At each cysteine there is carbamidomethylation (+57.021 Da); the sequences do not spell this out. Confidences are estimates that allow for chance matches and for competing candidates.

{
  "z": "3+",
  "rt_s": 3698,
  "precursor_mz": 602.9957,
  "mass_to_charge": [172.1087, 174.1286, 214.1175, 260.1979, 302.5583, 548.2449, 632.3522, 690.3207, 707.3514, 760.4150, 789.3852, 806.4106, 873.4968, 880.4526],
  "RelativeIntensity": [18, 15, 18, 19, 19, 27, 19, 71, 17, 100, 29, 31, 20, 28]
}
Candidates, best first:
  QAIDHAAVQLGAGESVIK [highly likely]
Mass error: +0.9 ppm; Measured neutral mass: 1805.965 Da
Peak annotations:
ion	m/z
y8	760.42
b7-NH3	690.32
b8	806.41
b8-NH3	789.39
b5-NH3	548.24
y9	873.50
y6	632.35
y2	260.20
a2	172.11
b7	707.35

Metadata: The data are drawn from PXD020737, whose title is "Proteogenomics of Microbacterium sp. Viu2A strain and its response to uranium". Sample source (organism): Microbacterium sp. Enzymatic digestion was performed using trypsin. What were the spectra measured on? Q Exactive HF.